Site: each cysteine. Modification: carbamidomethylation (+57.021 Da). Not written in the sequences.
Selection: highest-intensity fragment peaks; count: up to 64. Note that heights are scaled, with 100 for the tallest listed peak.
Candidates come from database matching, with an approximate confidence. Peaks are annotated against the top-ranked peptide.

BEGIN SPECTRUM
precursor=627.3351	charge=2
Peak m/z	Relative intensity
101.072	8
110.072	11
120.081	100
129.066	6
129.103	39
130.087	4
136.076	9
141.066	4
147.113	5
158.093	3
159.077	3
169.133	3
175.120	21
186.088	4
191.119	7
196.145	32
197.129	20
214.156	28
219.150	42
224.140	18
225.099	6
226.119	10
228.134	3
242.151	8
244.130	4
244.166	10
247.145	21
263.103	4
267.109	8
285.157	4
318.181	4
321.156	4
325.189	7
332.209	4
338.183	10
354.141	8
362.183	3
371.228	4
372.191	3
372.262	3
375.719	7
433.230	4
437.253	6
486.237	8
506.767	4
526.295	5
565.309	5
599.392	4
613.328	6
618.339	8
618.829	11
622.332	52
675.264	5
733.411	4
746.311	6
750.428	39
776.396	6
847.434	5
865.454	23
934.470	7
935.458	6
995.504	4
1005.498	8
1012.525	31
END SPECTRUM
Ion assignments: 175.120: y1, 338.183: y2, 437.253: y3, 565.309: y4, 622.332: y5, 750.428: y6, 375.719: y6^2, 865.454: y7, 433.230: y7^2, 1012.525: y8, 506.767: y8^2, 242.151: b2, 158.093: y1-NH3, 321.156: y2-NH3, 733.411: y6-NH3, 995.504: y8-NH3, 224.140: b2-H2O, 372.191: b3-NH3, 486.237: b4-H2O, 101.072: a1, 214.156: a2, 618.339: parent-H2O^2, 618.829: parent-NH3^2, 186.088: GQ internal, 228.134: QV internal, 244.130: DK internal, 263.103: FD internal, 285.157: GQV internal, 120.081: imm(F), 136.076: imm(Y)
Call: QLFDKGQVYR [99%]
Error: -0.6 ppm | Explained intensity: 58% | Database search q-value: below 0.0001 | Protein's organism: Neurospora crassa | Measured neutral mass: 1252.656 Da | Stretches of unproven order: Q1-L2

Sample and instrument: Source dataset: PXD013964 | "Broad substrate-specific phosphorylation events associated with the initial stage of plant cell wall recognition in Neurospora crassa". Sample species: Neurospora crassa. Recorded for this sample: strain: FGSC 2489; genotype: wild type; medium: Vogel's salts, pre-grown on 2% sucrose; treatment: D-xylose; dose: 2 mM; time: 2 minute. Proteolytic enzyme: trypsin. Note that the instrument was Q Exactive.